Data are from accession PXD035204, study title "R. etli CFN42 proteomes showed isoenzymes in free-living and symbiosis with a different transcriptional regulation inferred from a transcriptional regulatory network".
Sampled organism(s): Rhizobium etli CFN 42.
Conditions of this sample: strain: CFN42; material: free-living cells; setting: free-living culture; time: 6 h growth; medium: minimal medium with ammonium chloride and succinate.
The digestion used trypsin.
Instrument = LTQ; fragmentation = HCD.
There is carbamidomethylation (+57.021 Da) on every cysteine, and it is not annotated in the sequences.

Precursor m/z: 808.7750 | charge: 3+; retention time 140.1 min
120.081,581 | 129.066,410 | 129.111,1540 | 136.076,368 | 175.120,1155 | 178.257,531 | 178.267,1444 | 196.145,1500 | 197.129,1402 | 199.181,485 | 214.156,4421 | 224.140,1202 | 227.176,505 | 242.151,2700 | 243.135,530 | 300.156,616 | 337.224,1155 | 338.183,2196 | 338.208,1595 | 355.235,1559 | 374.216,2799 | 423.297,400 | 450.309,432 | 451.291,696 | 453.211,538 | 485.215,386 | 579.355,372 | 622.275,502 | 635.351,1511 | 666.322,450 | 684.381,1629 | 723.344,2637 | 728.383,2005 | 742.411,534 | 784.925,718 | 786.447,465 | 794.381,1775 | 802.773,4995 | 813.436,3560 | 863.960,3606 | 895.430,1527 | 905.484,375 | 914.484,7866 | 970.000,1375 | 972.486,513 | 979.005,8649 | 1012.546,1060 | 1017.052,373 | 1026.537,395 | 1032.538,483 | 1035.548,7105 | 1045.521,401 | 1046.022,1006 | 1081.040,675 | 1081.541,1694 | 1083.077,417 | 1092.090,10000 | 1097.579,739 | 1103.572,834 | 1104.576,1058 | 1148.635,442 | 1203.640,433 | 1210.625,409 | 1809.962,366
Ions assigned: 175.12 -> y1, 374.22 -> y3, 786.45 -> y7, 1012.55 -> y9, 635.35 -> y11^2, 728.38 -> y13^2, 784.93 -> y14^2, 813.44 -> y15^2, 863.96 -> y16^2, 914.48 -> y17^2, 979.01 -> y18^2, 1035.55 -> y19^2, 1092.09 -> y20^2, 1148.64 -> y21^2, 242.15 -> b2, 355.24 -> b3, 1809.96 -> y17-H2O, 905.48 -> y17-H2O^2, 970.00 -> y18-H2O^2, 1026.54 -> y19-H2O^2, 1083.08 -> y20-H2O^2, 224.14 -> b2-H2O, 337.22 -> b3-H2O, 338.21 -> b3-NH3, 450.31 -> b4-H2O, 451.29 -> b4-NH3, 579.36 -> b5-H2O, 1017.05 -> b19-H2O^2, 214.16 -> a2, 802.77 -> parent-H2O^3, 199.18 -> IL-CO internal, 227.18 -> IL internal, 243.14 -> LE internal, 300.16 -> LGE internal
Putative peptide: QILLETTGLGETRPEAIIDAQR (high, 99%)
Chemical formula: C104H178N30O36 | Precursor mass error: +0.5 ppm | Bond coverage: 14 of 21 | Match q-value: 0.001 | Protein: Methanol dehydrogenase regulator MoxR-like protein (RHE_CH03052, Q2K5R7) | Protein's organism: Rhizobium etli | Neutral mass: 2423.303 Da